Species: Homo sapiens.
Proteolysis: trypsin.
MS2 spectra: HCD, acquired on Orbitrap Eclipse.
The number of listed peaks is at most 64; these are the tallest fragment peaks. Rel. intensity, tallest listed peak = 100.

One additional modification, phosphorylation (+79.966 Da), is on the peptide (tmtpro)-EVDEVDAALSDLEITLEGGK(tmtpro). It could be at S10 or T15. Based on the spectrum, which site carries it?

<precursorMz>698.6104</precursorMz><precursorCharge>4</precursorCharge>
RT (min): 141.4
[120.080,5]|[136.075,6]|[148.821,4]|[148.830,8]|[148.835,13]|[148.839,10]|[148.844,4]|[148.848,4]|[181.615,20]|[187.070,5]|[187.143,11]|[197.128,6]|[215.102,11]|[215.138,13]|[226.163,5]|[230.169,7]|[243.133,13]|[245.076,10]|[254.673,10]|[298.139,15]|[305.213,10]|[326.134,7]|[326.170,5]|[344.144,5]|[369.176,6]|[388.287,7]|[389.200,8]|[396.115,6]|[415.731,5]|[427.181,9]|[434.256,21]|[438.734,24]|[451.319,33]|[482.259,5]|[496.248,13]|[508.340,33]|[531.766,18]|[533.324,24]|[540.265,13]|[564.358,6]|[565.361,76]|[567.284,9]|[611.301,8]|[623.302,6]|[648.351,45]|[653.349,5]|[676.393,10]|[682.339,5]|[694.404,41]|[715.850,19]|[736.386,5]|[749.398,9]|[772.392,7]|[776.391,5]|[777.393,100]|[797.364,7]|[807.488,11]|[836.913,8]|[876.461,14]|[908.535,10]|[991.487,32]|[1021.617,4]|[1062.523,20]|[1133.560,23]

The modification is on S10: (tmtpro)-EVDEVDAALS(ph)DLEITLEGGK(tmtpro). y6 at 908.535 and y7 at 1021.617 can be matched with the modification on S10, but not with it on T15.

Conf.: 99%
Ions assigned:
777.39,b4
565.36,y3
648.35,b3
694.40,y4
508.34,y2
451.32,y1
991.49,b6
533.32,b2
1133.56,b8
434.26,b1
1062.52,b7
876.46,b5
243.13,LE internal
215.14,IT internal
187.14,IT-CO internal
807.49,y5
215.10,VD internal
908.54,y6
245.08,DE internal
305.21,intact tag
676.39,y4-H2O
254.67,y2++
749.40,a4
326.13,VDE-H2O internal
396.12,LS(ph)D internal
197.13,IT-H2O internal
344.14,VDE internal
226.16,y1++
187.07,DA internal
1021.62,y7